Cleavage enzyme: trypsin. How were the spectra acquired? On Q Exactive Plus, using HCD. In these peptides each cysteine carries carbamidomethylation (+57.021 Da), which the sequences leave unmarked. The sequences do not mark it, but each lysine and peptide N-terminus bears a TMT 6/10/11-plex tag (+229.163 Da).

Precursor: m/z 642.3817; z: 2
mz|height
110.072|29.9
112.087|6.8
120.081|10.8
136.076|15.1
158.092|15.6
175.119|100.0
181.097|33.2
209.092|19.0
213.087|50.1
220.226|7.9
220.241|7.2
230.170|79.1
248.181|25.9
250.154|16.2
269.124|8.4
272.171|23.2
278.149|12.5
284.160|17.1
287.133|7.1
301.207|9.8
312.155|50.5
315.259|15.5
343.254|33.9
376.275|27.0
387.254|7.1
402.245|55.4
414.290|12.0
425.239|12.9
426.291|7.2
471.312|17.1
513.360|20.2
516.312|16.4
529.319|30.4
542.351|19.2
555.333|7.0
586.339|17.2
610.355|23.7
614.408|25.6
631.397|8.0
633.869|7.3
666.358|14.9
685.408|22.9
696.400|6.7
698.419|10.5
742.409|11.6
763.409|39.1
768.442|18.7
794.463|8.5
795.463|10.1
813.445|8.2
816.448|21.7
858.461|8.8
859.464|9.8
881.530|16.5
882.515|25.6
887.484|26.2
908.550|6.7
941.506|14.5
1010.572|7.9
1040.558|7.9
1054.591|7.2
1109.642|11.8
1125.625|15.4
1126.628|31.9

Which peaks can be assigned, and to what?
175.12: y1 +R, 516.31: y4 +LVE, 742.41: y6 +PE, 813.45: y7 +A, 941.51: y8 +Q, 343.25: b1 +L, 471.31: b2 +Q, 542.35: b3 +A, 768.44: b5 +PE, 881.53: b6 +L, 1109.64: b8 +VE, 158.09: y1-NH3, 287.13: y2-NH3, 315.26: a1, 633.87: prec-NH3 2+, 112.09: imm. R-NH3, 230.17: whole tag

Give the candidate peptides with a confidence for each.
LQAPELVER - 0.99

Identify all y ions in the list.
y1, y4, y6, y7 and y8.

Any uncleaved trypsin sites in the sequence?
None were missed.

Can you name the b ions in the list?
b1, b2, b3, b5, b6 and b8.

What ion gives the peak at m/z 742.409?
m/z 742.409 is assigned as y6, that is, the last 6 residues (PELVER), charge 1+.